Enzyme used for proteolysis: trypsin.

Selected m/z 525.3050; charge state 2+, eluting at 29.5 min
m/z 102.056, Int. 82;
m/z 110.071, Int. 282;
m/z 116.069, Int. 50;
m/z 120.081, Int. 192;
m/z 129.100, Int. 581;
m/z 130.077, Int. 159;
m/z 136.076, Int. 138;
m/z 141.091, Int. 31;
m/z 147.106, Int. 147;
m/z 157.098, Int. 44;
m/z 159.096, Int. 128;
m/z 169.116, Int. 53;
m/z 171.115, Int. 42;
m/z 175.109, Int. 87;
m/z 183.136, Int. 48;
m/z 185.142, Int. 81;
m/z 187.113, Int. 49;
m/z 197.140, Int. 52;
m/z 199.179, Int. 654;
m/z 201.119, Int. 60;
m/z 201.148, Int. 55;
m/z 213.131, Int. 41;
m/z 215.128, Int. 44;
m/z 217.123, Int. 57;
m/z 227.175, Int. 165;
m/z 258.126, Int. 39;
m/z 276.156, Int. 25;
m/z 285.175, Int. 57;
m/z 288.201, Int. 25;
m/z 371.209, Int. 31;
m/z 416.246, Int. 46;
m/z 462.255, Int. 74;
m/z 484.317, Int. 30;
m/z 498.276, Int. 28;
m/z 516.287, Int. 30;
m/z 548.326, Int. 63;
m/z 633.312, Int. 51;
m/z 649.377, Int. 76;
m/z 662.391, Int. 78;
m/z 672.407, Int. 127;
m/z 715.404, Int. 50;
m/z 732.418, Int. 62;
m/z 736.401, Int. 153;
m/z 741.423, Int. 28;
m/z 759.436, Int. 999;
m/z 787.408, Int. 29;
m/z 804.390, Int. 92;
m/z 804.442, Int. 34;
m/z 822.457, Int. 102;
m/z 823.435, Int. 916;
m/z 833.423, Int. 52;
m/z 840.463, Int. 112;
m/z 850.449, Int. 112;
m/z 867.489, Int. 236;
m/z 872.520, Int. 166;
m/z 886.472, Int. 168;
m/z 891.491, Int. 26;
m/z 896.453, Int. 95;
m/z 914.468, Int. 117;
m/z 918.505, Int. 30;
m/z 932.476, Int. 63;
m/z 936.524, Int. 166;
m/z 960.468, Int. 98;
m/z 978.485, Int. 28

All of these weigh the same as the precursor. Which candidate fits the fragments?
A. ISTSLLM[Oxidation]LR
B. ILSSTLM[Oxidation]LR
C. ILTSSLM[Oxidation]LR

B
In terms of matched b and y ions, the counts are 3 for A, 7 for B and 5 for C.

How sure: near certain
Ions assigned: 759.44: y7-CH4SO; 823.44: y7; 199.18: a2; 936.52: y8; 872.52: y8-CH4SO; 227.18: b2; 736.40: y6; 672.41: y6-CH4SO; 649.38: y5; 548.33: y4; 918.51: y8-H2O; 288.20: y2